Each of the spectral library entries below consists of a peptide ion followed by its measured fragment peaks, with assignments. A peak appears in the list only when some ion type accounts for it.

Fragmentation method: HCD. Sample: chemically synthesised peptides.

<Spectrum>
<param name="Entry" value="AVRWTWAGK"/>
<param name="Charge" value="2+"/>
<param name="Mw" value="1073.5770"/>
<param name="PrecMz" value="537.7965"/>
<mz>129.065 129.102 130.086 143.118 147.113 159.092 171.111 186.123 187.106 204.134 275.171 327.211 400.713 444.225 461.247 502.279 528.791 529.284 562.288 596.323 597.315 614.343 748.366 772.420 782.399 783.400 800.418 843.465 871.457 887.442 888.451 904.474 928.477</mz>
<intensity>4 100 30 14 49 17 7 21 7 66 35 9 4 4 9 4 11 13 6 5 4 23 7 16 4 5 32 32 49 6 6 6 33</intensity>
<ion>"int. AG" "y1-H2O" "y1-NH3" "a2" "y1" "W immonium" "b2" "y2-H2O" "y2-NH3" "y2" "y3" "b3" "b6²⁺" "y4-NH3" "y4" "y8²⁺" "precursor-H2O²⁺" "precursor-NH3²⁺" "y5" "b5-H2O" "b5-NH3" "b5" "y6" "a6" "b6-H2O" "b6-NH3" "b6" "a7" "b7" "y7-NH3" "y7-NH3 isotope" "y7" "b8"</ion>
</Spectrum>
Confidence: secure

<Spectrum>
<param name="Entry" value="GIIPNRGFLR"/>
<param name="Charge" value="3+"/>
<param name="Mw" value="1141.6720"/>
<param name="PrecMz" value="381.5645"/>
<mz>112.087 120.081 143.118 157.108 158.092 171.113 175.119 184.108 205.098 212.103 271.178 287.166 288.203 316.185 324.701 368.204 373.210 418.243 421.735 425.225 430.249 435.270 474.282 481.286 486.790 492.292 572.293 631.367 685.380 745.410 842.462</mz>
<intensity>9 5 98 2 10 18 48 3 2 8 5 1 5 2 4 5 8 2 30 3 100 4 1 2 30 26 15 10 12 39 13</intensity>
<ion>"R-NH3 immonium" "F immonium" "a2" "y1-H2O" "y1-NH3" "b2" "y1" "int. PN-CO" "int. GF" "int. PN" "y2-NH3" "y7³⁺" "y2" "y5-NH3²⁺" "y5²⁺" "int. PNR" "y6-NH3²⁺" "y3-NH3" "y7-NH3²⁺" "int. PNRG" "y7²⁺" "y3" "y4-H2O" "int. IPNR" "y8²⁺" "y4" "int. PNRGF" "y5-NH3" "int. PNRGFL" "y6-NH3" "y7-NH3"</ion>
</Spectrum>
Confidence: secure

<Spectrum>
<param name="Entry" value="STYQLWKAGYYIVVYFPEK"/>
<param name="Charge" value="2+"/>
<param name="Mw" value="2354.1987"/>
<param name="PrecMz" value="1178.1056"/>
<mz>373.207 480.210 520.282 593.296 683.344 761.369 779.376 782.398 787.418 836.928 881.486 978.505 1002.531 1084.053 1361.674 1377.722 1448.757 1573.835 1576.845 1672.896 1762.913 1982.998</mz>
<intensity>100 29 65 37 67 23 48 22 24 18 21 62 22 18 26 59 90 29 60 25 37 25</intensity>
<ion>"y3" "b4" "y4" "b5" "y5" "b6-H2O" "b6" "y6" "b13²⁺" "b14²⁺" "y7" "b8" "y16²⁺" "y17²⁺" "b11" "y11" "y12" "b13" "y13" "b14" "y14" "b16"</ion>
</Spectrum>
Confidence: secure

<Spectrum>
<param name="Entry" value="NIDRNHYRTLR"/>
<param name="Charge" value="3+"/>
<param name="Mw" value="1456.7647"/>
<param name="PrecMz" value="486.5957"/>
<mz>110.071 112.087 136.076 157.109 158.093 175.119 200.139 228.134 273.179 288.205 354.712 372.226 372.544 375.686 389.251 410.889 414.727 423.242 448.580 471.750 472.253 480.263 480.921 499.267 526.754 528.327 535.268 549.799 607.314 642.343 663.855 691.390 722.367 750.367 828.445 942.483</mz>
<intensity>21 12 23 4 6 49 68 6 4 7 14 4 67 7 22 5 11 16 5 13 15 23 74 8 6 22 7 37 100 9 22 30 5 14 5 4</intensity>
<ion>"H immonium" "R-NH3 immonium" "Y immonium" "y1-H2O" "y1-NH3" "y1" "a2" "b2" "y4²⁺" "y2" "y5²⁺" "y3-NH3" "y8³⁺" "b6²⁺" "y3" "y9³⁺" "y6-NH3²⁺" "y6²⁺" "y10³⁺" "y7-NH3²⁺" "y7-NH3²⁺ isotope" "y7²⁺" "precursor-NH3³⁺" "b4" "b8-NH3²⁺" "y4-NH3" "b8²⁺" "y8-NH3²⁺" "y9-NH3²⁺" "b10²⁺" "y10-NH3²⁺" "y5-NH3" "a6" "b6" "y6-NH3" "y7-NH3"</ion>
</Spectrum>
Confidence: secure

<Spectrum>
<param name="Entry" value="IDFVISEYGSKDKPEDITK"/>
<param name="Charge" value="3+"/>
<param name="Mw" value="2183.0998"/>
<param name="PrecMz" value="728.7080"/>
<mz>120.081 129.102 136.076 147.113 201.124 229.118 376.189 475.254 652.667 690.855 755.384 790.384 798.891 846.413 855.431 903.439 904.967 912.433 978.500 979.002 1036.016</mz>
<intensity>27 25 9 12 11 33 31 24 46 12 12 8 72 10 100 9 43 14 55 82 53</intensity>
<ion>"F immonium" "y1-H2O" "Y immonium" "y1" "a2" "b2" "b3" "b4" "y17³⁺" "y12²⁺" "y13²⁺" "y14-NH3²⁺" "y14²⁺" "b15-NH3²⁺" "y15²⁺" "b16-H2O²⁺" "y16²⁺" "b16²⁺" "y17²⁺" "y17²⁺ isotope" "y18²⁺"</ion>
</Spectrum>
Confidence: secure

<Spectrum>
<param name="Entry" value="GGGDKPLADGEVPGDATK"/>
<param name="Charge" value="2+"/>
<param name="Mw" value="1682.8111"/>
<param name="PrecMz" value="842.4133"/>
<mz>129.102 147.113 244.129 248.161 270.109 287.098 319.195 341.145 397.208 415.195 442.192 491.245 570.287 583.275 588.297 625.330 687.365 696.365 699.365 811.394 873.429 997.457 1059.493 1096.524 1269.631</mz>
<intensity>62 10 9 14 11 14 12 13 4 13 8 6 7 10 100 12 7 7 10 9 16 10 12 26 59</intensity>
<ion>"y1-H2O" "y1" "int. DK" "y2" "int. PGD" "b4" "y3" "int. PGDA" "int. PLAD" "b5" "int. PGDAT" "y5" "y6-H2O" "int. PLADGE" "y6" "b7" "y7" "b8" "y14²⁺" "b9" "y9" "b11" "y11" "b12" "y13"</ion>
</Spectrum>
Confidence: secure